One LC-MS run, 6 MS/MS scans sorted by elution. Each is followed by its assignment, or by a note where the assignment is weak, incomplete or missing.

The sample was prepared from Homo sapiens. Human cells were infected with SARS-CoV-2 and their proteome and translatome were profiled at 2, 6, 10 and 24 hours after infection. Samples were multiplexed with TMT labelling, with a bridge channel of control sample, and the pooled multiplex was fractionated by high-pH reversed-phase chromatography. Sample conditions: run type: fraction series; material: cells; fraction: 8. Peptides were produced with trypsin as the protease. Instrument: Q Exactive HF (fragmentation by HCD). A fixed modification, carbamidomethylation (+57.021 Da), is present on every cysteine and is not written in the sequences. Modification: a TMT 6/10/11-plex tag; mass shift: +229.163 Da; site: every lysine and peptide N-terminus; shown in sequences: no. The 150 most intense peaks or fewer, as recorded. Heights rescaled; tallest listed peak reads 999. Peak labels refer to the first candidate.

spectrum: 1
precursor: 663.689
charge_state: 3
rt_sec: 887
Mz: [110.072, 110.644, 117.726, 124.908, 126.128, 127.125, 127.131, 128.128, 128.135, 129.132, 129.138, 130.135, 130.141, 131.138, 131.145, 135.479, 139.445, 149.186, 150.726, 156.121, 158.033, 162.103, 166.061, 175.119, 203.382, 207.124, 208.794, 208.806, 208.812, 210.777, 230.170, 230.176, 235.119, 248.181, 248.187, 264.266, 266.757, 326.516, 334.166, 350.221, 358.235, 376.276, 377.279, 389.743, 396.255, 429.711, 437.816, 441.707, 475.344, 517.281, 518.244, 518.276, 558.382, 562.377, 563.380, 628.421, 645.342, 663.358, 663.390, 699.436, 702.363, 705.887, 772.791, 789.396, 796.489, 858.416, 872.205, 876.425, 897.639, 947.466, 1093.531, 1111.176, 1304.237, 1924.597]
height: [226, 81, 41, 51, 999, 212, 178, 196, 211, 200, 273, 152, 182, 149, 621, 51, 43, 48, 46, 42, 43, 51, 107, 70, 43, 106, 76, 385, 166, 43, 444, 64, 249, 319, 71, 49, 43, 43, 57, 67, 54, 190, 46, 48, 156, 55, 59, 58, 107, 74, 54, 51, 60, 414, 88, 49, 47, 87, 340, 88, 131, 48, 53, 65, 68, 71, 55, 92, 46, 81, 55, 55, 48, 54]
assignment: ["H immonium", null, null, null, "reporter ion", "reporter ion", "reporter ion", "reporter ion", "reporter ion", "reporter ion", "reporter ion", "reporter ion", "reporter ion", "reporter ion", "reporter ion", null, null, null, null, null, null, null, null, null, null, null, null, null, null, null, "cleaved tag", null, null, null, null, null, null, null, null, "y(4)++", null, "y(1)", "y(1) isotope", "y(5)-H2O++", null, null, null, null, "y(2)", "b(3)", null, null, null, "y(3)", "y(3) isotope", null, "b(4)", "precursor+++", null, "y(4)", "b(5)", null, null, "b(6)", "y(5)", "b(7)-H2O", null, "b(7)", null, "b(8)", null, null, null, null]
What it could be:
1. EASQGSSASSAPHSVK isolated at M+1 (confident)
Modified residues: only the fixed ones | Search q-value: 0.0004 | Protein: Zinc finger protein 830 (ZNF830, Q96NB3)

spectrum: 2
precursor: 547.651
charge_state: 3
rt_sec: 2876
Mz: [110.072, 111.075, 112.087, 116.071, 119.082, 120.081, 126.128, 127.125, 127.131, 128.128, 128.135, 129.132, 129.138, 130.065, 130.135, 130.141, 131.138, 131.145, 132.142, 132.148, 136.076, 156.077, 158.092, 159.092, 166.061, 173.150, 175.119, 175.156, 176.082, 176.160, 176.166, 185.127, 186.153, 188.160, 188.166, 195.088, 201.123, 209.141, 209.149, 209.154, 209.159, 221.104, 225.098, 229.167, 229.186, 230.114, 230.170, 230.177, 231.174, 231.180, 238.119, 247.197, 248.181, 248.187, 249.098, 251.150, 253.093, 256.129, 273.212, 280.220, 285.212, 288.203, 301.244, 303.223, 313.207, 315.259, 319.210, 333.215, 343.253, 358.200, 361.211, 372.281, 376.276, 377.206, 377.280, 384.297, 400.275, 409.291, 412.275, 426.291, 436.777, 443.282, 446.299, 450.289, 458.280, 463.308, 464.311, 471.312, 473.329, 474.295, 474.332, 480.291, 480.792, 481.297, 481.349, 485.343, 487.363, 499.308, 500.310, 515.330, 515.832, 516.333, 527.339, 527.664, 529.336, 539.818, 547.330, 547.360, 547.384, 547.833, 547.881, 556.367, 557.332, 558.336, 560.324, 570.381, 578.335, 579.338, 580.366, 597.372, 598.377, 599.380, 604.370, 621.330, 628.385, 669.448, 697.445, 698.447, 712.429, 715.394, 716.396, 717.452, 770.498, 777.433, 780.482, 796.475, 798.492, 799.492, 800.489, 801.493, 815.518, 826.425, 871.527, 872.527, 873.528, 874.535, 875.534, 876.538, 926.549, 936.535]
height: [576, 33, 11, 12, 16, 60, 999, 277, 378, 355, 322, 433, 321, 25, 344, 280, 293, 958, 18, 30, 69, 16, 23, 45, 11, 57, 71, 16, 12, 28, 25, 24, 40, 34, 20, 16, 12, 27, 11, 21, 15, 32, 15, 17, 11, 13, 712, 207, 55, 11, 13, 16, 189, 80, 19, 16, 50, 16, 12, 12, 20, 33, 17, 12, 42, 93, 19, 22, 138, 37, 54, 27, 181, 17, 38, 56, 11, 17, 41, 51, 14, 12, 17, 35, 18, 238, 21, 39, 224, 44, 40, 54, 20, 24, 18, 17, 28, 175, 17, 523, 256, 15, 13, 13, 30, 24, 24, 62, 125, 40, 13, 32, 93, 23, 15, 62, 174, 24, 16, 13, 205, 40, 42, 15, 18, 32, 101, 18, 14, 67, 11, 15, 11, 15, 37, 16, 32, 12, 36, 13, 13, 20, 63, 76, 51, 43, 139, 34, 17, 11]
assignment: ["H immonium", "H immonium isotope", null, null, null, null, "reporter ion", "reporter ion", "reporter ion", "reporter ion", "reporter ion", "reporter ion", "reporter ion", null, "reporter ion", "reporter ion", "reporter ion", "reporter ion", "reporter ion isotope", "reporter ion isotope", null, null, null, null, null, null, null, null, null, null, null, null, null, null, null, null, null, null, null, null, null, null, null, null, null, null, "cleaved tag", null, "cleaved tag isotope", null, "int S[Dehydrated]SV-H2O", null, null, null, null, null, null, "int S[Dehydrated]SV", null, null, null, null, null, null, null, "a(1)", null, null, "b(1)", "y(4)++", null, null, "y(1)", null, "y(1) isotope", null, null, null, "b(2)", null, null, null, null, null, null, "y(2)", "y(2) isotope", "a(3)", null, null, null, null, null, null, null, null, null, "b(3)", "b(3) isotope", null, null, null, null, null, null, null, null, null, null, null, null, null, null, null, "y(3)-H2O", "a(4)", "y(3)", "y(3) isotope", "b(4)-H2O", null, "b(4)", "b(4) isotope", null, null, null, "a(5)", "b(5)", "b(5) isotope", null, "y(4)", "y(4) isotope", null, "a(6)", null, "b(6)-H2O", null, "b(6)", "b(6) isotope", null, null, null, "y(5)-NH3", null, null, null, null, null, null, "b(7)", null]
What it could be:
1. LS[Dehydrated]SVVTQHDSK (likely)
2. LSS[Dehydrated]VVTQHDSK (unlikely)
These differ only in where the modification sits.
Protein: Tyrosine--tRNA ligase, cytoplasmic (YARS1, P54577)

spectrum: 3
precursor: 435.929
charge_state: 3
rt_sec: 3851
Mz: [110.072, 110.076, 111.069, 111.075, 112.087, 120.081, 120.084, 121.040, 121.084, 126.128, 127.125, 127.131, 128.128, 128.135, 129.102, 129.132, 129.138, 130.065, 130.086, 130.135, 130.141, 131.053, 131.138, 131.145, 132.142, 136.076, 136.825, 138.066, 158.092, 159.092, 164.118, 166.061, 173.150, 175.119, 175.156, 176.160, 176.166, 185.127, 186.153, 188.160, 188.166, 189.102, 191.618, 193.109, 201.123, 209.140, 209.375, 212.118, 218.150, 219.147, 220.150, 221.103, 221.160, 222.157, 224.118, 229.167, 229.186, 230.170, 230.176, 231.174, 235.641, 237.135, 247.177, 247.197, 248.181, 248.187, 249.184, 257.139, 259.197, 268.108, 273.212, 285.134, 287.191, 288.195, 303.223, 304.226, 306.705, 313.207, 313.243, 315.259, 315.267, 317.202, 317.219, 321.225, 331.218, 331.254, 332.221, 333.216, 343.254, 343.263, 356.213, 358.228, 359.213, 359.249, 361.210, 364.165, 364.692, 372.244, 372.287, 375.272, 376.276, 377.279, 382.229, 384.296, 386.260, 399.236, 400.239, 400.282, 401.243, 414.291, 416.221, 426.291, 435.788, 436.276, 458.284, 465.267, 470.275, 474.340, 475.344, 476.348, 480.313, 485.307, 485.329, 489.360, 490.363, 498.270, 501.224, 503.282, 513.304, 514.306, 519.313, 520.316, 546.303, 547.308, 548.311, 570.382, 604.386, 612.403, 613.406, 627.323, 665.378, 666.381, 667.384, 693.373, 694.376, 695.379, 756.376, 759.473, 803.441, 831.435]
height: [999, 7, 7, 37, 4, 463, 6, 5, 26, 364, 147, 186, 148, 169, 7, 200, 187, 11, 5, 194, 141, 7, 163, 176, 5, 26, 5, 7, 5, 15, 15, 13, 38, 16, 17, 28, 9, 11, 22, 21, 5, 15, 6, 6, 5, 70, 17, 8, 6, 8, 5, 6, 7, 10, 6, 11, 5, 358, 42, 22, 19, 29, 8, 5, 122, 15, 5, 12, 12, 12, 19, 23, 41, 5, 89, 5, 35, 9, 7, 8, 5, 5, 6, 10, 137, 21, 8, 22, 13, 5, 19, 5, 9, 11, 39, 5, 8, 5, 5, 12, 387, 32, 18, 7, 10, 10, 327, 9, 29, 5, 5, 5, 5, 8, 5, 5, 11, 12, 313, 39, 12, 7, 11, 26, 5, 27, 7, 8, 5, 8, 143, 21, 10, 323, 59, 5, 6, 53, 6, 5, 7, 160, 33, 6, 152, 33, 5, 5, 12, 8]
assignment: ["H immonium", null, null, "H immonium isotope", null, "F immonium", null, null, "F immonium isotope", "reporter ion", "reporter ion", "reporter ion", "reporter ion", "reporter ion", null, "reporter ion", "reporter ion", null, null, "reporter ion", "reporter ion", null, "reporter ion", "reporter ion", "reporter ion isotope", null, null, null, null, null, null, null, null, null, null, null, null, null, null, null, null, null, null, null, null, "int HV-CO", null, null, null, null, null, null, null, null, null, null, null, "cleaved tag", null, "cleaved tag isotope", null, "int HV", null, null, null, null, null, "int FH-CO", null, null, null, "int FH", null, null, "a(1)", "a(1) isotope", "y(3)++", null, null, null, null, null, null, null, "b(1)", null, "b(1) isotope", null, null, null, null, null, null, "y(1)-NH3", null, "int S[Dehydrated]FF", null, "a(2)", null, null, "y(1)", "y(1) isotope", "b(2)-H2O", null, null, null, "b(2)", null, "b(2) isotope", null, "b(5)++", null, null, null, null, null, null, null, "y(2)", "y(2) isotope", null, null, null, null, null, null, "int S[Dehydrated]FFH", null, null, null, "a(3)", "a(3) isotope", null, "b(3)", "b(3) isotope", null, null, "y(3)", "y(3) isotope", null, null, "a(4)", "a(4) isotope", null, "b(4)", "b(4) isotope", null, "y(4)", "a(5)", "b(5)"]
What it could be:
1. TS[Dehydrated]FFHVK (probable)
Modified residues: dehydration on S2 | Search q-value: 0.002 | Protein: AP-2 complex subunit mu (AP2M1, Q96CW1)

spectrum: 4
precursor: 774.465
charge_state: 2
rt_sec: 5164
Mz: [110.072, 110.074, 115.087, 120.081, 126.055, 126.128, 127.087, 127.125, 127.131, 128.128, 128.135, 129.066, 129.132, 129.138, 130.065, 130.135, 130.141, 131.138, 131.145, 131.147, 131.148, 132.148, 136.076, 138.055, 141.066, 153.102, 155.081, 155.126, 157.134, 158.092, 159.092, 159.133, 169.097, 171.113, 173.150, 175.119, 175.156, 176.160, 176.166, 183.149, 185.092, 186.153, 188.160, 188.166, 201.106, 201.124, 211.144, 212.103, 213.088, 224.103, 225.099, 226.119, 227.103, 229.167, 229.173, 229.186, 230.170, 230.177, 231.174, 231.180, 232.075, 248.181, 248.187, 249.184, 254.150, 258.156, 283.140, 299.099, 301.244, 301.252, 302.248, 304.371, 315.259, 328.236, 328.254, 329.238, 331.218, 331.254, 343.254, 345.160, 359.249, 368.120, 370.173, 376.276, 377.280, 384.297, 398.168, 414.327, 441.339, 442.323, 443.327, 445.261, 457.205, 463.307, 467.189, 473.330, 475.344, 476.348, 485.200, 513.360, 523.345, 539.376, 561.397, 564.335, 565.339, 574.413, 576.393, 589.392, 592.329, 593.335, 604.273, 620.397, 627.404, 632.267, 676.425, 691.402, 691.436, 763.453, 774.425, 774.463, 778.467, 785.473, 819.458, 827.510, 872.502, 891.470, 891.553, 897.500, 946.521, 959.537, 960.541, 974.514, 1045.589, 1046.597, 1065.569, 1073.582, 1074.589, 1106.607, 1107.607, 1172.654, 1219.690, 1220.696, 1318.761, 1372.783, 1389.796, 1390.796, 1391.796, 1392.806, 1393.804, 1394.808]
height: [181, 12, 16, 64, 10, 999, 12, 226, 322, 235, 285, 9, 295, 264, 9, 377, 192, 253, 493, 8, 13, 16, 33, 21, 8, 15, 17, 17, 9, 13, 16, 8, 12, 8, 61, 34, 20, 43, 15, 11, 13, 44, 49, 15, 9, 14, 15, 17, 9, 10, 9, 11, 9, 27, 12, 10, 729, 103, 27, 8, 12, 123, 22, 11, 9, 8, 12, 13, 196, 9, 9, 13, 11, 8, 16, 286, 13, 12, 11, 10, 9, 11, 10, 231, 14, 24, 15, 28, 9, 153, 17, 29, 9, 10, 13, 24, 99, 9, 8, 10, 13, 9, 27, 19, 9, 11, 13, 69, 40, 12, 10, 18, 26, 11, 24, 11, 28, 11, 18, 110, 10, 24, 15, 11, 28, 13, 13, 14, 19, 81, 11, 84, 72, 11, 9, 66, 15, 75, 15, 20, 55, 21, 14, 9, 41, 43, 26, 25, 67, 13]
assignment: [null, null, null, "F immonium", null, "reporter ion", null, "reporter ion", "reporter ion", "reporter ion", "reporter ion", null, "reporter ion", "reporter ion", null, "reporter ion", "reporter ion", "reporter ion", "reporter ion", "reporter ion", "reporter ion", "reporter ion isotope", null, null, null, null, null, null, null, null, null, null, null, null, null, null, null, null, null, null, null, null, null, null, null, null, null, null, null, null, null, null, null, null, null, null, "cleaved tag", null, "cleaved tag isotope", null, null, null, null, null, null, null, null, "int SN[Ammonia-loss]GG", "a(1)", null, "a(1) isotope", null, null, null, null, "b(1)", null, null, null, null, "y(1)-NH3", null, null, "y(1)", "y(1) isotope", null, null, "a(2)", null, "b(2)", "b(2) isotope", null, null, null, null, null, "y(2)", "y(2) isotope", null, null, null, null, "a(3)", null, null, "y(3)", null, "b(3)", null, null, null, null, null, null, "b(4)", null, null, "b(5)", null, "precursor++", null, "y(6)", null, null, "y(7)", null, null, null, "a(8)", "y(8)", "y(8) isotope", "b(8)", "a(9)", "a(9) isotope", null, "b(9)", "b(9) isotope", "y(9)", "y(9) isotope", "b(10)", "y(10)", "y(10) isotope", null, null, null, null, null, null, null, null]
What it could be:
1. VLFSSN[Ammonia-loss]GGVVK (likely)

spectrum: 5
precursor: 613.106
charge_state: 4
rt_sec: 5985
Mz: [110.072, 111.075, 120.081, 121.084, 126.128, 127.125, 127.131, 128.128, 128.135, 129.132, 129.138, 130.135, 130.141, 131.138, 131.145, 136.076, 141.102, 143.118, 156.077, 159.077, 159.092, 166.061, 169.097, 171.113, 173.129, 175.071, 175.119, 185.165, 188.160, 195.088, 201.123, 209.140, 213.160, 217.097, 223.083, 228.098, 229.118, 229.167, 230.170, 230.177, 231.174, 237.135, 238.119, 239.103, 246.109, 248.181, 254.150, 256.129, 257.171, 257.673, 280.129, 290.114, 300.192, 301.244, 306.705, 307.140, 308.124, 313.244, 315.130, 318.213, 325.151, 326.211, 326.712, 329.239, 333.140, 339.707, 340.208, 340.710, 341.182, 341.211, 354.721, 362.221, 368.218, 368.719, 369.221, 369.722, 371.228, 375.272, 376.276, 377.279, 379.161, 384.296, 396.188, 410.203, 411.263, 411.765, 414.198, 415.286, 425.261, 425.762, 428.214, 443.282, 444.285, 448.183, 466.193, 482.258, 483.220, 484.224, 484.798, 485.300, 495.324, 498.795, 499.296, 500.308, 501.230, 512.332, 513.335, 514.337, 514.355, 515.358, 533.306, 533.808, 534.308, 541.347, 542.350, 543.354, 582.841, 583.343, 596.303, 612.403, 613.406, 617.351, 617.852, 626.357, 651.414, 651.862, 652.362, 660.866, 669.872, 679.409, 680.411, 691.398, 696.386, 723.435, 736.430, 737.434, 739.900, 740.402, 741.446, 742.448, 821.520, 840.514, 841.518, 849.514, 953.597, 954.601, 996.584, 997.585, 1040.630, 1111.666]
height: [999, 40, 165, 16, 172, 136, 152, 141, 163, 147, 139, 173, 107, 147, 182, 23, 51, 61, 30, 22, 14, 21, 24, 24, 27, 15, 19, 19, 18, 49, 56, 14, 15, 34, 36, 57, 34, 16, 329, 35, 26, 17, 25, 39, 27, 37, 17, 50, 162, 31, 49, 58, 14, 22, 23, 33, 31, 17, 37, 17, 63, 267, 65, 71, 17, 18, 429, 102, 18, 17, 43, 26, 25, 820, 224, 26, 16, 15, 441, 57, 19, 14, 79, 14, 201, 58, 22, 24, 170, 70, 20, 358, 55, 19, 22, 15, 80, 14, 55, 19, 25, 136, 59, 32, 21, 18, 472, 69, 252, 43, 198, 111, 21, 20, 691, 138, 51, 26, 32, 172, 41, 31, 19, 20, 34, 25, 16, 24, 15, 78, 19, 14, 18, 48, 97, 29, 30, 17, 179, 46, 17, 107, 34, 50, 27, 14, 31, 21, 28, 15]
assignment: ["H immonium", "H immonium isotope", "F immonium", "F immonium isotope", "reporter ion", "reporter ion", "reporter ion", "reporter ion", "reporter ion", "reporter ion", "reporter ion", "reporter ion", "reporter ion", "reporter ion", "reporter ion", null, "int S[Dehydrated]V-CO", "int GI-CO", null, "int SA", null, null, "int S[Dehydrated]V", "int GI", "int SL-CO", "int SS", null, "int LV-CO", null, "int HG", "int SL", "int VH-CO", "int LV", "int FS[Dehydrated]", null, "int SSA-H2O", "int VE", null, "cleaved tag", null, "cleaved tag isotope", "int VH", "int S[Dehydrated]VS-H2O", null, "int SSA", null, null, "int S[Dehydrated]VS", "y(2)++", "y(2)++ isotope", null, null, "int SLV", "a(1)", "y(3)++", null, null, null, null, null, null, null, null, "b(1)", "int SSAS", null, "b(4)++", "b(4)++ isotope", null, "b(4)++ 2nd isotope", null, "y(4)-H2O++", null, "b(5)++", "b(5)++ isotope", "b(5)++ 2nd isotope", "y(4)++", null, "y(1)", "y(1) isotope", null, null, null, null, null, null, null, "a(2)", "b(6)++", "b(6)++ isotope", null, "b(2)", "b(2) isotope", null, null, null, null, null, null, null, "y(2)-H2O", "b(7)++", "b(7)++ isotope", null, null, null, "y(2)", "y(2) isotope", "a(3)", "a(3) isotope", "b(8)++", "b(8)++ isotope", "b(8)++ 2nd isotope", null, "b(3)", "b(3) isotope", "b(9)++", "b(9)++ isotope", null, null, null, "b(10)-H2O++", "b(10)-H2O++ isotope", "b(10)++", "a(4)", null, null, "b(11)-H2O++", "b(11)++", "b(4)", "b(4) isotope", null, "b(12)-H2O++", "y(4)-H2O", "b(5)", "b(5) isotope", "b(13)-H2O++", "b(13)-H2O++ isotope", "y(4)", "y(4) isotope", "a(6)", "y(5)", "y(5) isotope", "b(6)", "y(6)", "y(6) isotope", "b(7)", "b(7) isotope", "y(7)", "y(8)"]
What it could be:
1. VNVHGIFS[Dehydrated]VSSASLVEVHK (probable)
Modified residues: dehydration on S8 | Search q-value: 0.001 | Protein: Heat shock 70 kDa protein 4 (HSPA4, P34932)

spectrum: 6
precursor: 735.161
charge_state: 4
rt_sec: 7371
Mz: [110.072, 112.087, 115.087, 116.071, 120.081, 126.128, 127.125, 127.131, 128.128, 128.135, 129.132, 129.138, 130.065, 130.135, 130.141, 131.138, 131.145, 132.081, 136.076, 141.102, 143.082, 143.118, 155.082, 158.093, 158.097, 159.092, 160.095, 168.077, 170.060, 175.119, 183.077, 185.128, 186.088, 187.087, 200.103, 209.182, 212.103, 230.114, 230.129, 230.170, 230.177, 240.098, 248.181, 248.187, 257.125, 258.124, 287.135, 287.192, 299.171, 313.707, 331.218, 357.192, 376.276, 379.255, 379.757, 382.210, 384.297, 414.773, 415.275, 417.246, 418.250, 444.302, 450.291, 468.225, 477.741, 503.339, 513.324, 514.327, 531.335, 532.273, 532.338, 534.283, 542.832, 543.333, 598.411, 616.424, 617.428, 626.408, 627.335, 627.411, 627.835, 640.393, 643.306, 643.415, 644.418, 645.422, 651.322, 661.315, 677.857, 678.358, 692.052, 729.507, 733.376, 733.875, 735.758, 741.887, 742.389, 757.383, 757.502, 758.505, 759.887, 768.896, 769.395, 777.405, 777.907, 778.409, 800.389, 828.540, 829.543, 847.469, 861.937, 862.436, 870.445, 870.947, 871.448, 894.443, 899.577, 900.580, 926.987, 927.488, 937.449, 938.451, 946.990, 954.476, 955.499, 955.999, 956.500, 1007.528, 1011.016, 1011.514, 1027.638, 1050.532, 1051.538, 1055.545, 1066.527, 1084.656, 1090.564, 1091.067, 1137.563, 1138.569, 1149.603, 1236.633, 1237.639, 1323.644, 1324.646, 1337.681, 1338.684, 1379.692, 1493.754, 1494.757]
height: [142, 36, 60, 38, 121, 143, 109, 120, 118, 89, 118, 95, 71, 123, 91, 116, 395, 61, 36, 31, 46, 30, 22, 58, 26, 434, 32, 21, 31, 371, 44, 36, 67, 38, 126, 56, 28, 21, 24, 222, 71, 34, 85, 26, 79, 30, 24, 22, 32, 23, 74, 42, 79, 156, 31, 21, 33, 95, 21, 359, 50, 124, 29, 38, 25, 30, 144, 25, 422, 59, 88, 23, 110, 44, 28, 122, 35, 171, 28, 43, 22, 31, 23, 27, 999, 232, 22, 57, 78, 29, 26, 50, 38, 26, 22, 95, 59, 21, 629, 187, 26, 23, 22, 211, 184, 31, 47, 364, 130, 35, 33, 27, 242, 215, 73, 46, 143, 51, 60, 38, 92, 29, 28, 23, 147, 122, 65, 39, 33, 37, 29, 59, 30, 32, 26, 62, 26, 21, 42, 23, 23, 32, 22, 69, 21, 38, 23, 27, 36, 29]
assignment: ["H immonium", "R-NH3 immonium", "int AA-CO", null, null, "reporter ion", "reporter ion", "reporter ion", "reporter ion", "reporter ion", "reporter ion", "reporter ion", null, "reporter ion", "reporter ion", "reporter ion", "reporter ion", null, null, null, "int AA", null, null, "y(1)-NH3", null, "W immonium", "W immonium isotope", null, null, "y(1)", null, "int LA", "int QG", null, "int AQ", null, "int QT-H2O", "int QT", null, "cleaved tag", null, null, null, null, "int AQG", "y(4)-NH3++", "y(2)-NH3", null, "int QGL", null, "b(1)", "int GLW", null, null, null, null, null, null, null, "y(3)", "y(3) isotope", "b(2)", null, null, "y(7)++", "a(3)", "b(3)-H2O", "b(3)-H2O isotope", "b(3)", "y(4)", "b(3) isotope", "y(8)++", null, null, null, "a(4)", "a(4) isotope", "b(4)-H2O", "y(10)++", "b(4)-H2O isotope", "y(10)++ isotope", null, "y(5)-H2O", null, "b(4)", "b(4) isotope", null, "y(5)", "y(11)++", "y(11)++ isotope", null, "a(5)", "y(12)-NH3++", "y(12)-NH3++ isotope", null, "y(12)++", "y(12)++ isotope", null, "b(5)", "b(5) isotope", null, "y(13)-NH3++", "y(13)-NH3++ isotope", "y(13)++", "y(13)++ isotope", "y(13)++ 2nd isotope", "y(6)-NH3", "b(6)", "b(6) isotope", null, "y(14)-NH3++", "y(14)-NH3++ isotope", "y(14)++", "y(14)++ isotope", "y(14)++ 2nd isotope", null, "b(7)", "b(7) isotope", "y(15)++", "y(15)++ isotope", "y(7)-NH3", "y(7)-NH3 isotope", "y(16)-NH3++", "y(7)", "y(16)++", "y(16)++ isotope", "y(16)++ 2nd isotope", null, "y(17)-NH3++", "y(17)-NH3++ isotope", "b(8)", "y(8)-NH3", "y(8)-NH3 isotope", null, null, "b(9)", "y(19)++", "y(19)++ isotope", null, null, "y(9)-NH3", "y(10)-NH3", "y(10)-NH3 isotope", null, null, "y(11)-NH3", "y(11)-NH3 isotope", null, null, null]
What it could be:
1. TLSLLAAQGLWAQTSVLHREDLER isolated at M+1 (confident)
Modified residues: only the fixed ones | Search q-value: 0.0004 | Protein: NACHT, LRR and PYD domains-containing protein 2 (NLRP2, Q9NX02)